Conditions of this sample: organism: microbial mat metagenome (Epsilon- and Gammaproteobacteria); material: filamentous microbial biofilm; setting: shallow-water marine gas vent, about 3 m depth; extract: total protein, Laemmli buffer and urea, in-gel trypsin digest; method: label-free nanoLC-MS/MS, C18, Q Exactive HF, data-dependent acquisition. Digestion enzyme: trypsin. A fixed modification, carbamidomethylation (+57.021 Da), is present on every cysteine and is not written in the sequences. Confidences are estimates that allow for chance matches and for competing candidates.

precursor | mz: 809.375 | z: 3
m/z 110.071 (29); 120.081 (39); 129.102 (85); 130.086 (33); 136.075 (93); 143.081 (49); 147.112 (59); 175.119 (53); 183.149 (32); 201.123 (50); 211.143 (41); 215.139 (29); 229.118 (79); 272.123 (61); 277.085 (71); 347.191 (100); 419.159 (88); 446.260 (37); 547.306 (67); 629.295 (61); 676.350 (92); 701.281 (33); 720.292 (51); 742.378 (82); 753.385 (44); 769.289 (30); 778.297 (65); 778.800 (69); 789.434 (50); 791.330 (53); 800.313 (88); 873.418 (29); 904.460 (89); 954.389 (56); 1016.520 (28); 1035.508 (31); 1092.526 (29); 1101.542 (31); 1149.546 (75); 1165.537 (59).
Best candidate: AAEM[+15.9949]PIIM[+15.9949]ASTEGGMDIETVAEK
How sure: fair
Close rivals: AAEM[+15.9949]PIIMASTEGGM[+15.9949]DIETVAEK [speculative]
The doubt is over which residue is modified.
Labelled peaks (top candidate):
ion	m/z
y3	347.19
y6	676.35
y8	904.46
b4	419.16
y1-H2O	129.10
b7	742.38
internal DI	229.12
y11	1149.55
internal EM[+15.9949]	277.09
y5	547.31
b6	629.30
b3	272.12
y1	147.11
y7	789.43
internal TV	201.12
b2	143.08
internal PI	211.14
y4	446.26
y1-NH3	130.09
internal PI-CO	183.15
y9	1035.51
y10	1092.53